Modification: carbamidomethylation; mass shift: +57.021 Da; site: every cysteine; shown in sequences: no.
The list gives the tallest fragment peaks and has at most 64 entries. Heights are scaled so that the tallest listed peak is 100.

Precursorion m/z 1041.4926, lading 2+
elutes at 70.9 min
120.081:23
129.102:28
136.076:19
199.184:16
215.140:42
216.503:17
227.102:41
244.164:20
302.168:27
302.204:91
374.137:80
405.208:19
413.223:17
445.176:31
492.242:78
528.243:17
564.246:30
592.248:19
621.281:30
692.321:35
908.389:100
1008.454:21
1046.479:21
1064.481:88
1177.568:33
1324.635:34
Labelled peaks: {"y5": 405.208, "y6 +S": 492.242, "y7 +E": 621.281, "y8 +A": 692.321, "y10 +SE": 908.389, "y12 +GV": 1064.481, "y13 +L": 1177.568, "y14 +F": 1324.635, "y1-H2O": 129.102, "y12-H2O": 1046.479, "a2": 215.140, "int PE": 227.102, "int PEM(ox)": 374.137, "int APEM(ox)": 445.176, "Imm-F": 120.081}
Best candidate: EIAPEM(ox)AFLGVSEAESGSGGK
Estimated confidence: probable
PTMs: oxidation on M6
Formula: C88H140N22O34S
Calculated monoisotopic mass: 2080.9623 Da
Explained intensity: 70%
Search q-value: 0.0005
From protein: Alanine--tRNA ligase (PHATRDRAFT_15186, B7G7J0)
Species: Phaeodactylum tricornutum
Order taken from the database: E1-A7, G10-V11, S12-E13, G17-K21

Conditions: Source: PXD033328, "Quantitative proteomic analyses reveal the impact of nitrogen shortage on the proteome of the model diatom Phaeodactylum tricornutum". Organism of origin: Phaeodactylum tricornutum. The sample: strain: Pt1 CCMP2561; material: cells; time: 7 days. Peptides were generated by digestion with trypsin. Peptides were fragmented with HCD and the spectra were recorded on Q Exactive HF.